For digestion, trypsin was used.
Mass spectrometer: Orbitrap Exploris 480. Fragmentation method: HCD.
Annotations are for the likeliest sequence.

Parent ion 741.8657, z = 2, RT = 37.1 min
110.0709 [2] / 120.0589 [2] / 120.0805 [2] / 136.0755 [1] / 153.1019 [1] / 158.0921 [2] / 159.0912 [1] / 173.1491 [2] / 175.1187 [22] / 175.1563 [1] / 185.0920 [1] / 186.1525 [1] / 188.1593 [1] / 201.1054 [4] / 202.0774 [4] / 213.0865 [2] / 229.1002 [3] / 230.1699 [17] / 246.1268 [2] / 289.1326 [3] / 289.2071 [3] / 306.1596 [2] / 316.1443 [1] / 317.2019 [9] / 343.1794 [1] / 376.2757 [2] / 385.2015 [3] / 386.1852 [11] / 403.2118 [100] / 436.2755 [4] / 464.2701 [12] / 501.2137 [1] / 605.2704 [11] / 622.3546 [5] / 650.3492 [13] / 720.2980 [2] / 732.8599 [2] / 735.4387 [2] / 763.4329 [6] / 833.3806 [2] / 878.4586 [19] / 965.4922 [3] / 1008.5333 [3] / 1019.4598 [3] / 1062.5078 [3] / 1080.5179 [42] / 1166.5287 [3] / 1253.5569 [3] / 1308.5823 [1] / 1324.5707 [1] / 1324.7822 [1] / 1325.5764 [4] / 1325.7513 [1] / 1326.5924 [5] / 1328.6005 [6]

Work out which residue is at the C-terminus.
Arginine, i.e. R.

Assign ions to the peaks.
120.08 Imm-F; 158.09 y1-NH3+; 159.09 Imm-W; 175.12 y1+; 185.09 int DP-CO; 201.11 int PM-CO; 213.09 int DP; 229.10 int PM; 230.17 intact tag; 289.13 y2-NH3+; 289.21 a1+; 306.16 y2+; 317.20 b1+; 385.20 y3-H2O+; 386.19 y3-NH3+; 403.21 y3+; 436.28 a2+; 464.27 b2+; 501.21 y4-NH3+; 605.27 y5+; 622.35 a3+; 650.35 b3+; 720.30 y6+; 732.86 precursor-H2O++; 735.44 a4+; 763.43 b4+; 833.38 y7+; 878.46 b5+; 965.49 b6+; 1019.46 y8+; 1062.51 b7-H2O+; 1080.52 b7+; 1166.53 y9+

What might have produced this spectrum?
[TMT6plex]-SFWLDSDPMR, near certain, 99%

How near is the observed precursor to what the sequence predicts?
Calc. m/z 741.8661, error -0.5 ppm.

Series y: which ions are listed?
y1, y2, y3, y5, y6, y7, y8 and y9.